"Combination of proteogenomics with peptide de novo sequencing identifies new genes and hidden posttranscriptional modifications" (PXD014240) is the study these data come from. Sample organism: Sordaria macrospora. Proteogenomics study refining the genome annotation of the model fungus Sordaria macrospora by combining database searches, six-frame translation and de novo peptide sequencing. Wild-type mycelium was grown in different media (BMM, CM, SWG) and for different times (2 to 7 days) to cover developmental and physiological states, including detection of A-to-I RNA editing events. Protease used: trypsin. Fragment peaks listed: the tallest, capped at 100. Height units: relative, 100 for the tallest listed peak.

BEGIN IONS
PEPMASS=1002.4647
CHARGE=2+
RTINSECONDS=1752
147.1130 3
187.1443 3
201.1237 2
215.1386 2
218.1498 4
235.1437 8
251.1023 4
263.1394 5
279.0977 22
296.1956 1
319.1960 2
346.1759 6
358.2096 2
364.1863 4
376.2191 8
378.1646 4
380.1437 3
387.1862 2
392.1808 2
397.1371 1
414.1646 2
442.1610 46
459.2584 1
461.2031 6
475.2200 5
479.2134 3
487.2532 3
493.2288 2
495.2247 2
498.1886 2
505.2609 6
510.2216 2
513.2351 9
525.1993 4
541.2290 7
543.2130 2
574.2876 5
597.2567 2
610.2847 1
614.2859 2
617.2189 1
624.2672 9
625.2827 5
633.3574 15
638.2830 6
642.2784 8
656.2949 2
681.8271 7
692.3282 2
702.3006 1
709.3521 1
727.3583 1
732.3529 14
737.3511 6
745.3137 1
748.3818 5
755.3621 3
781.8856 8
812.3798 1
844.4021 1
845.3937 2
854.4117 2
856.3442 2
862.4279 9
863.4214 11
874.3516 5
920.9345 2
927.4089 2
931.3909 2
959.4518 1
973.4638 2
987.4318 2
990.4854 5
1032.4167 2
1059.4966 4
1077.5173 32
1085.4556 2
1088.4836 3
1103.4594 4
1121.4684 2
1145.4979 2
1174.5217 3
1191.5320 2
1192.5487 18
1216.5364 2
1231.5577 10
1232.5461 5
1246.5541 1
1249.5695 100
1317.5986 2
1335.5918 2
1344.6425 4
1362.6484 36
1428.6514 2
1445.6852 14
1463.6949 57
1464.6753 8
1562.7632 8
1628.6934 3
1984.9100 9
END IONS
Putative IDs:
- YDYVTLGDSQNDKEGTAK: 0.99
Mods: none
Formula: C85H130N22O34
Intensity explained: 83%
Cleavages seen: 17 of 17
From protein: ferroxidase (SMACR_08169, A0A8S8ZNX5)
Organism: Sordaria macrospora
Precursor neutral mass: 2002.915 Da
Residues the ladder does not order: none
Ion assignments: 1249.5695 = y12, 1463.6949 = y14, 442.1610 = b3, 1362.6484 = y13, 1077.5173 = y10, 279.0977 = b2, 1192.5487 = y11, 633.3574 = y6, 732.3529 = y14^2, 1445.6852 = y14-18, 863.4214 = y16^2, 1231.5577 = y12-18, 624.2672 = b5-18, 513.2351 = a4, 862.4279 = y8, 1562.7632 = y15, 376.2191 = y4, 642.2784 = b5, 781.8856 = y15^2, 235.1437 = internal-YV-28, 541.2290 = b4, 681.8271 = y13^2, 505.2609 = y5, 346.1759 = internal-YVT-18, 737.3511 = b6-18, 1232.5461 = y12-17, 990.4854 = y9, 263.1394 = internal-YV, 748.3818 = y7, 625.2827 = y12^2, 218.1498 = y2, 1344.6425 = y13-18, 364.1863 = internal-YVT, 251.1023 = a2, 378.1646 = internal-DYV, 1059.4966 = y10-18, 479.2134 = internal-DYVT, 147.1130 = y1, 1628.6934 = b14, 755.3621 = b6, 187.1443 = internal-TL-28, 487.2532 = y5-18, 201.1237 = y2-17, 414.1646 = a3, 973.4638 = y9-17, 215.1386 = internal-TL, 854.4117 = y16-18^2, 614.2859 = a5, 387.1862 = internal-TLGD, 920.9345 = y17^2, 927.4089 = b8, 358.2096 = y4-18, 319.1960 = y3, 845.3937 = y8-17, 812.3798 = b7